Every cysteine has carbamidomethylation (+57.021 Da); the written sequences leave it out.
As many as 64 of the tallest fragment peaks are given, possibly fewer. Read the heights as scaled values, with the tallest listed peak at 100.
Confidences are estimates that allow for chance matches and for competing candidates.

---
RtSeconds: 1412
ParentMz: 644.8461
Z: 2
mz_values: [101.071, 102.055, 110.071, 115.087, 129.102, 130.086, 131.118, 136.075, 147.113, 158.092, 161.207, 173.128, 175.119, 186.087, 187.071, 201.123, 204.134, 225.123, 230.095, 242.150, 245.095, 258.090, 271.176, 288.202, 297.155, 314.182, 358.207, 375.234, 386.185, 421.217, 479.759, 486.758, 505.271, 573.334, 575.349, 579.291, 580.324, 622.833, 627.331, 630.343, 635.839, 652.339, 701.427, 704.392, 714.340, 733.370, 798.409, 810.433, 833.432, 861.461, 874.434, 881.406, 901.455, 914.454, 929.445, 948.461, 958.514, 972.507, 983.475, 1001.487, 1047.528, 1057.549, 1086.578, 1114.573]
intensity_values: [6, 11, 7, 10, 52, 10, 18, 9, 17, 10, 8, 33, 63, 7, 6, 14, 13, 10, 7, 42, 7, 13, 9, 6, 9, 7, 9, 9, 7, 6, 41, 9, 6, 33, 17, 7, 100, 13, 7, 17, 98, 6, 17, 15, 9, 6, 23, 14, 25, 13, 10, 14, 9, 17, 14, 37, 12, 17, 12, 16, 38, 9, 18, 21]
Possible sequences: {"EGIREETVSLR": "99%"}
Modified residues: none
Formula: C53H93N17O20
Calculated mass: 1287.6783 Da
Matched intensity: 47%
Backbone bonds with an ion: 8 of 10
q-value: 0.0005
Protein: Proteasome subunit beta type-1 (PSMB1, P20618)
Location: 229-239
Organism: Homo sapiens
Peak annotations: 175.119 [y1] | 288.202 [y2] | 375.234 [y3] | 575.349 [y5] | 704.392 [y6] | 833.432 [y7] | 580.324 [y10^2] | 187.071 [b2] | 714.340 [b6] | 914.454 [b8] | 1001.487 [b9] | 1114.573 [b10] | 158.092 [y1-NH3] | 271.176 [y2-NH3] | 358.207 [y3-NH3] | 972.507 [y8-NH3] | 486.758 [y8-NH3^2] | 983.475 [b9-H2O] | 102.055 [a1] | 1086.578 [a10] | 635.839 [precursor-H2O^2] | 173.128 [TV-CO internal] | 201.123 [TV internal]

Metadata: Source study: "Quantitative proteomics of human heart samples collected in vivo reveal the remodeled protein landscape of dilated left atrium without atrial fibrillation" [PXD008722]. The sample derives from Homo sapiens. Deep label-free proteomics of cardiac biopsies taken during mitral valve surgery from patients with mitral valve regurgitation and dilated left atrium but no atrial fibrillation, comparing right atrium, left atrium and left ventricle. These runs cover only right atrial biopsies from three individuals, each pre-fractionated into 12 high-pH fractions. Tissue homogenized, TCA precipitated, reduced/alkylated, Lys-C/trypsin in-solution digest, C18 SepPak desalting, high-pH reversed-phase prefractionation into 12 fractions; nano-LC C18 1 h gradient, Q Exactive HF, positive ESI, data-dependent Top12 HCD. Sample conditions: material: right atrium biopsy; clinical group: mitral valve regurgitation; fraction: 3. Proteins were proteolysed with trypsin. Fragmented using HCD.